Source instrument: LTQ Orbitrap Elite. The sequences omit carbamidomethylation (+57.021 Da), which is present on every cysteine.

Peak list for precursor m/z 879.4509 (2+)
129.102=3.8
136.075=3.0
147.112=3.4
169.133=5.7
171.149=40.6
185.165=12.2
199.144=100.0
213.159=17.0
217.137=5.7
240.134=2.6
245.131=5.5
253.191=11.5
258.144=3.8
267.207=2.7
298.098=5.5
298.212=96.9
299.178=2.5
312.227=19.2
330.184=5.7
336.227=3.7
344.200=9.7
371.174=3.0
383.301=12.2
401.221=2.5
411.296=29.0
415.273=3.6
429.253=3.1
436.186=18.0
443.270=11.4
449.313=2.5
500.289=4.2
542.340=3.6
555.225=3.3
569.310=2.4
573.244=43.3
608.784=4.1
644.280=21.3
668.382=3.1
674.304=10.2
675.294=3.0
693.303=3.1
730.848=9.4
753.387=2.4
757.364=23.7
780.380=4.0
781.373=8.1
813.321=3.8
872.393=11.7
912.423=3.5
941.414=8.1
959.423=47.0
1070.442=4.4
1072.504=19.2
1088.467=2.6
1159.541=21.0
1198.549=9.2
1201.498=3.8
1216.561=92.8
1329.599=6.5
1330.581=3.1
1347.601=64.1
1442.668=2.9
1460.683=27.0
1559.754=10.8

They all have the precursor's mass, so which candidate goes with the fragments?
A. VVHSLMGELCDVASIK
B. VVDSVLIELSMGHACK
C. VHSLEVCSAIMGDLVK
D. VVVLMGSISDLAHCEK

It is D, VVVLMGSISDLAHCEK. Compare the matched b and y ions: 4 for A, 5 for B, 2 for C and 21 for D.

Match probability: 0.99
Ion assignments: 199.14 b2; 298.21 b3; 1216.56 y11; 1347.60 y12; 959.42 y8; 573.24 y4; 171.15 a2; 411.30 b4; 1460.68 y13; 757.36 y6; 644.28 y5; 1159.54 y10; 1072.50 y9; 312.23 VVL internal; 436.19 y3; 213.16 VL internal; 185.17 VL-CO internal; 383.30 a4; 872.39 y7; 443.27 VVLM internal; 1559.75 y14; 674.30 y12²⁺; 344.20 VLM internal; 730.85 y13²⁺; 1198.55 y11-H2O; 941.41 y8-H2O; 1329.60 y12-H2O; 217.14 LM-CO internal; 245.13 LM internal; 298.10 HC internal; 608.78 y11²⁺; 780.38 y14²⁺; 258.14 y2-H2O; 129.10 y1-H2O; 542.34 b5; 147.11 y1; 555.23 y4-H2O; 668.38 b7-H2O; 1330.58 y12-NH3; 1442.67 y13-H2O; 401.22 VLMG internal